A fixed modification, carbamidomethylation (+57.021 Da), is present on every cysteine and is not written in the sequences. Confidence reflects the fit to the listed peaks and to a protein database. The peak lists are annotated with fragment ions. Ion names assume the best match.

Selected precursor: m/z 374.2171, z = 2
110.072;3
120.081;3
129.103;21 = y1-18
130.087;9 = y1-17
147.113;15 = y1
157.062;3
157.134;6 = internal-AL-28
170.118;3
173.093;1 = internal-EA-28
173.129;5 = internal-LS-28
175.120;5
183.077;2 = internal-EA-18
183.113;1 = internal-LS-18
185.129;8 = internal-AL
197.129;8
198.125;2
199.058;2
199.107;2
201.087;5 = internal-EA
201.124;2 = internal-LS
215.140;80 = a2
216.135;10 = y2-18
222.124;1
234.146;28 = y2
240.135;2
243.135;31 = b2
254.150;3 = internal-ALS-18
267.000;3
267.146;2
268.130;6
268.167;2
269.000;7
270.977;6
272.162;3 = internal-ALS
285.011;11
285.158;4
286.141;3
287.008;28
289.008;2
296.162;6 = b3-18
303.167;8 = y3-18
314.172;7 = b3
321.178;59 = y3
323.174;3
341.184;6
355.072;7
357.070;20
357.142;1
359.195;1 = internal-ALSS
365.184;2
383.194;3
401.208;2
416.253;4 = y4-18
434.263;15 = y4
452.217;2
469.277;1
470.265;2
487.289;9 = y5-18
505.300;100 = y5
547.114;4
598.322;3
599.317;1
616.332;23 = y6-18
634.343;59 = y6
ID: IEALSSK [almost certain, 99%]
Modified residues: none
Elemental formula: C32H58N8O12
Monoisotopic mass: 746.4174 Da
Share of listed intensity explained: 76%
Bonds covered: 6 of 6
Protein: TNF receptor-associated factor 2 (TRAF2, Q12933)
Position in protein: 314-320
Observed mass: 746.420 Da
Residues the ladder does not order: none

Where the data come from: The analysed material came from Homo sapiens. Digested with trypsin. The data were collected using HCD fragmentation.